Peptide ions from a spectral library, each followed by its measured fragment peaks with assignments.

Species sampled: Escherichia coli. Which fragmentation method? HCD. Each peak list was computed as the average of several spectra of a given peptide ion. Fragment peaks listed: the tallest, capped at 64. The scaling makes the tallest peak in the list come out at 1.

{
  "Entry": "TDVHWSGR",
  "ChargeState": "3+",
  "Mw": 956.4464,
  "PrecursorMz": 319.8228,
  "peaks": [[110.072, 0.814, "imm H"], [112.087, 0.062, "imm R-NH3"], [115.087, 0.051], [116.071, 0.063], [120.081, 0.965], [127.087, 0.080], [129.066, 0.180], [129.102, 0.620], [130.065, 0.064], [130.086, 0.203], [136.062, 0.137], [136.075, 0.163], [141.102, 0.052], [147.113, 0.353], [157.097, 0.052], [158.092, 0.093, "y(1)-NH3"], [159.091, 0.116, "imm W"], [166.061, 0.139], [169.097, 0.056], [171.077, 0.141], [173.092, 0.066], [173.129, 0.074], [175.119, 0.421, "y(1)"], [186.124, 0.113], [187.108, 0.232], [189.087, 0.056, "a(2)"], [195.113, 0.058], [197.129, 0.260], [201.123, 0.057], [203.118, 0.263], [207.113, 0.081], [217.081, 0.052, "b(2)"], [220.107, 0.105], [226.155, 0.106], [232.140, 0.088, "y(2)"], [237.135, 0.191], [244.165, 0.609], [244.617, 0.061, "y(4)-NH3(2+)"], [251.121, 0.226], [260.197, 0.081], [279.130, 0.145], [296.150, 0.062], [302.167, 0.193], [321.659, 0.833, "y(5)(2+)"], [324.145, 0.073], [329.193, 0.079], [331.690, 0.176], [334.152, 0.105], [335.150, 0.163], [340.820, 0.057], [343.209, 0.129], [352.161, 0.136, "int(DVH)"], [367.208, 0.430], [371.194, 0.061, "y(6)(2+)"], [405.225, 0.058], [418.186, 0.259], [424.263, 0.055], [428.707, 0.122, "y(7)(2+)"], [469.223, 0.072], [476.262, 0.104], [482.184, 0.237], [505.251, 1.000, "y(4)"], [540.260, 0.062], [642.310, 0.224, "y(5)"]]
}
ID confidence: confident, 99%

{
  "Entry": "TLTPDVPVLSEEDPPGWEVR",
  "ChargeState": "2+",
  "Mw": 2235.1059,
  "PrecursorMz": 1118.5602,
  "peaks": [[169.133, 0.028], [175.119, 0.028, "y(1)"], [178.868, 0.021], [178.980, 0.017], [185.092, 0.012], [187.144, 0.080, "a(2)"], [201.123, 0.012, "int(LS)"], [214.090, 0.011], [215.139, 0.119, "b(2)"], [230.113, 0.018], [274.187, 0.036, "y(2)"], [284.160, 0.057], [296.124, 0.016, "int(TPD-H2O)"], [298.175, 0.015, "b(3)-H2O"], [310.212, 0.035, "int(PVL)"], [313.158, 0.022], [314.134, 0.065, "int(TPD)"], [316.186, 0.071, "b(3)"], [370.234, 0.012], [385.208, 0.043], [395.191, 0.040], [397.245, 0.017, "int(PVLS)"], [403.230, 0.030, "y(3)"], [409.208, 0.023, "int(PDVP)"], [413.202, 0.083, "int(TPDV)"], [480.281, 0.018], [492.245, 0.011], [496.240, 0.016], [498.293, 0.015], [508.276, 0.068, "int(PDVPV)"], [510.256, 0.034, "b(5)-H2O"], [514.250, 0.013], [528.266, 0.021, "b(5)"], [581.329, 0.025], [591.313, 0.029], [593.367, 0.014], [599.340, 0.029, "a(6)"], [609.324, 0.130, "b(6)-H2O"], [621.361, 0.034, "int(PDVPVL)"], [627.334, 0.081, "b(6)"], [646.330, 0.021, "y(5)"], [655.329, 0.015, "int(PVLSEE)"], [743.383, 0.039, "y(6)"], [771.358, 0.027], [805.395, 0.073, "y(14)(2+)"], [822.425, 0.020, "y(7)-H2O"], [823.421, 0.026], [840.435, 1.000, "y(7)"], [854.930, 0.015, "y(15)(2+)"], [955.462, 0.035, "y(8)"], [960.969, 0.044, "y(17)(2+)"], [1011.494, 0.016, "y(18)(2+)"], [1082.507, 0.025], [1084.505, 0.033, "y(9)"], [1182.554, 0.015], [1201.626, 0.027], [1203.627, 0.023], [1213.548, 0.040, "y(10)"], [1300.580, 0.128, "y(11)"], [1413.664, 0.082, "y(12)"], [1512.730, 0.022, "y(13)"], [1609.787, 0.438, "y(14)"], [1708.853, 0.019, "y(15)"], [1920.941, 0.054, "y(17)"]]
}
ID confidence: confident, 99%

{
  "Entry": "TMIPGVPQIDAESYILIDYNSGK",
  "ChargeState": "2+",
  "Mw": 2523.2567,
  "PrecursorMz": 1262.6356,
  "peaks": [[205.101, 0.299, "a(2)"], [226.119, 0.486, "int(PQ)"], [226.155, 0.329], [229.156, 0.235], [233.096, 0.685, "b(2)"], [244.130, 0.199], [291.167, 0.158, "y(3)"], [337.187, 0.143], [339.203, 0.225, "int(PQI)"], [346.180, 0.172, "b(3)"], [355.199, 0.133], [367.235, 0.090, "int(IPGV)"], [405.210, 0.162, "y(4)"], [410.241, 0.113], [454.231, 0.227, "int(PQID)"], [468.228, 0.250], [479.261, 0.091, "int(PGVPQ)"], [486.239, 0.561], [568.273, 0.302, "y(5)"], [571.328, 0.191, "a(6)"], [581.313, 0.130, "b(6)-H2O"], [599.324, 0.366, "b(6)"], [638.352, 0.121], [654.310, 0.189, "int(PQIDAE)"], [683.300, 0.543, "y(6)"], [707.374, 0.098], [796.384, 0.283, "y(7)"], [852.484, 0.156], [904.409, 0.110], [909.469, 0.448, "y(8)"], [963.481, 0.427, "y(17)(2+)"], [1017.492, 0.182], [1022.551, 0.206, "y(9)"], [1090.053, 0.467, "y(20)(2+)"], [1130.572, 0.159], [1185.613, 0.127, "y(10)"], [1243.651, 0.126], [1272.648, 0.259, "y(11)"], [1358.679, 0.122], [1401.688, 0.155, "y(12)"], [1472.724, 0.232, "y(13)"], [1587.756, 0.303, "y(14)"], [1700.836, 0.196, "y(15)"], [1908.933, 0.123, "y(17)-NH3"], [1925.965, 1.000, "y(17)"], [2180.092, 0.170]]
}
ID confidence: confident, 99%

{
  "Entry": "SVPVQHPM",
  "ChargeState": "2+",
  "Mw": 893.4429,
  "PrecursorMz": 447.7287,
  "peaks": [[101.071, 0.053, "imm Q"], [104.053, 0.026, "imm M"], [110.071, 0.173, "imm H"], [114.091, 0.051], [115.087, 0.033], [120.081, 0.051], [129.102, 0.062], [130.086, 0.035], [136.076, 0.057], [147.113, 0.056], [156.077, 0.014], [158.092, 0.022], [159.113, 1.000, "a(2)"], [162.103, 0.022], [169.134, 0.256], [173.128, 0.102], [175.119, 0.055], [187.108, 0.158, "b(2)"], [190.098, 0.021], [201.123, 0.029], [220.120, 0.038], [221.104, 0.059], [228.134, 0.017, "int(VQ)"], [231.627, 0.012], [235.119, 0.045, "int(HP)"], [238.130, 0.037, "int(QH-CO)"], [247.111, 0.460, "y(2)"], [249.098, 0.098], [266.125, 0.102, "int(QH)"], [280.153, 0.013], [289.159, 0.037], [294.120, 0.031], [325.187, 0.260, "int(PVQ)"], [354.678, 0.300, "y(6)(2+)"], [361.026, 0.276], [365.193, 0.140, "int(VQH)"], [366.159, 0.061, "y(3)-H2O"], [384.170, 0.123, "y(3)"], [393.188, 0.147], [417.224, 0.015], [434.251, 0.177], [444.236, 0.018], [445.220, 0.010], [494.218, 0.039, "y(4)-H2O"], [495.202, 0.056, "y(4)-NH3"], [512.229, 0.083, "y(4)"], [577.307, 0.018], [611.297, 0.123, "y(5)"], [708.349, 0.119, "y(6)"]]
}
ID confidence: confident, 99%